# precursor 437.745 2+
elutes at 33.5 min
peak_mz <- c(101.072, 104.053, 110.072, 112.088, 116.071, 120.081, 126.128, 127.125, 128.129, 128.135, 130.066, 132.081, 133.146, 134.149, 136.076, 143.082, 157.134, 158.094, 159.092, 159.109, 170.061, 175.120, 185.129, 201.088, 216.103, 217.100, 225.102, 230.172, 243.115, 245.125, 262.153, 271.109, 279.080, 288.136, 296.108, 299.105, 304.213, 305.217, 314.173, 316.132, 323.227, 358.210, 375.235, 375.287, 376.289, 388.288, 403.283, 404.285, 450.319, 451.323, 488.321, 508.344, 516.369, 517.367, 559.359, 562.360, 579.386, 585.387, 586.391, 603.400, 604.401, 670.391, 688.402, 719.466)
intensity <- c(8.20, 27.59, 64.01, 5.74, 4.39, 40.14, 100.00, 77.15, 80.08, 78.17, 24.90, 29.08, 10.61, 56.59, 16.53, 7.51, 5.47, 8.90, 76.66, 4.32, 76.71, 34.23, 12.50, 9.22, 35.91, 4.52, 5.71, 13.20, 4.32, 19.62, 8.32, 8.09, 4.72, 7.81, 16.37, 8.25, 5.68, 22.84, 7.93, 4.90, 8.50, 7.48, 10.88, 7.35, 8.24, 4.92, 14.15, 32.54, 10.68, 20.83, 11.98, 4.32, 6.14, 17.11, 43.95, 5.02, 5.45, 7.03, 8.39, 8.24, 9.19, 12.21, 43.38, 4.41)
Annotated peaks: 112.088 is imm R-NH3; 158.094 is y1-NH3; 159.092 is imm W; 175.120 is y1; 245.125 is y2-NH3; 262.153 is y2; 288.136 is a2; 314.173 is EAL internal; 316.132 is b2; 358.210 is y3-NH3; 375.235 is y3; 488.321 is y4; 559.359 is y5; 670.391 is y6-H2O; 688.402 is y6
Peptide call: WEALLSR (confident, 99%)
PTMs: none; Molecular formula: C40H63N11O11; Share of listed intensity explained: 23%; Cleavages seen: 6 of 6; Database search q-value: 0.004; Protein match: Dystonin (Dst, Q91ZU6); Species: Mus musculus; Neutral mass: 873.475 Da; Order not fixed by the main ion series: none

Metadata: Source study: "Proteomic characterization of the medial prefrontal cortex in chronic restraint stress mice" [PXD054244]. The sample was taken from Mus musculus. Experimental condition: material: medial prefrontal cortex. enzyme=trypsin. The measurements were made on Orbitrap Fusion Lumos.